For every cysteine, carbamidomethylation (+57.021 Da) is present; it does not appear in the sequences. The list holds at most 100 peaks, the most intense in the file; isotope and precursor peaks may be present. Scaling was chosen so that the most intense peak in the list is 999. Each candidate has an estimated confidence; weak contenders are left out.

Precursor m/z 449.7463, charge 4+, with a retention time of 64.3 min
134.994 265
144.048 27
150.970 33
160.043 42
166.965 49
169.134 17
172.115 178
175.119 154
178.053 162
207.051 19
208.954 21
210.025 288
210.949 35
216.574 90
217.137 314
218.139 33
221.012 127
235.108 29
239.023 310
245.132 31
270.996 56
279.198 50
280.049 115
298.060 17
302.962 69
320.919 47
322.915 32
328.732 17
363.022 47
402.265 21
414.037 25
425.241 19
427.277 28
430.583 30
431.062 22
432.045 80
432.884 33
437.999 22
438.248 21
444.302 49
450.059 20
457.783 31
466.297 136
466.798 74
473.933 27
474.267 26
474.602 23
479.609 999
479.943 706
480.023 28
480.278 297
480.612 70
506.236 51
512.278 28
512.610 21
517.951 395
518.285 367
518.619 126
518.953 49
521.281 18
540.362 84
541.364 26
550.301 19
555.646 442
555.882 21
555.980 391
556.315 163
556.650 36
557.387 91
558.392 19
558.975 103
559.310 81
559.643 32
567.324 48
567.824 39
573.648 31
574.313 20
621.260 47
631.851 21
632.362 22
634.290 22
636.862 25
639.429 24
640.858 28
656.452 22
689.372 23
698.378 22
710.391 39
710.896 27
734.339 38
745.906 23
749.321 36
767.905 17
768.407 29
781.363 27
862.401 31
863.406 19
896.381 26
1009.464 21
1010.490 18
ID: MLDFRSDQFVIIRR - very high
Calculated mass: 1794.9563 Da
Bond coverage: 11 of 13
Source protein: Histone acetyltransferase KAT6A (KAT6A, Q92794)
Position in protein: 736-749
Organism: Homo sapiens
Measured neutral mass: 1794.956 Da
Labelled peaks:
ion	m/z
y11^3+	479.609
y11^3+ isotope	479.943
y13^3+	555.646
y12^3+	517.951
y13^3+ isotope	555.980
y12^3+ isotope	518.285
a2	217.137
y11^3+ 2nd isotope	480.278
y13^3+ 2nd isotope	556.315
y1	175.119
y7^2+	466.297
y12^3+ 2nd isotope	518.619
y4	557.387
y4-17	540.362
y7^2+ isotope	466.798
y11^3+ 3rd isotope	480.612
int. DFRS	506.236
y4^2+	279.198
y12^3+ 3rd isotope	518.953
y3	444.302
y9^2+	567.324
y9^2+ isotope	567.824
y11-17^2+	710.391
y13^3+ 3rd isotope	556.650
a2 isotope	218.139
y7-17^2+	457.783
b2	245.132
y10^3+	430.583
y12-17^2+ isotope	768.407
y3-17	427.277
y11-17^2+ isotope	710.896
y4-17 isotope	541.364
y10-17^2+	636.862
y5-17	639.429
y5	656.452
y6^2+	402.265
y4 isotope	558.392
y12-17^2+	767.905
y5^2+	328.732

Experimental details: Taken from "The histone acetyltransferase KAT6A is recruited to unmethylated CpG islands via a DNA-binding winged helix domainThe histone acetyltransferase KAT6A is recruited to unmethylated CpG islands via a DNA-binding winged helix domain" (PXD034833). The sample was sourced from Homo sapiens. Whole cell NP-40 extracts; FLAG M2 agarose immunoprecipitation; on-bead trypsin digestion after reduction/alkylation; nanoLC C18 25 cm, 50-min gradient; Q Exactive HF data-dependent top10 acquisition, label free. Enzyme: trypsin. Mass spectrometer Q Exactive HF, fragmentation HCD.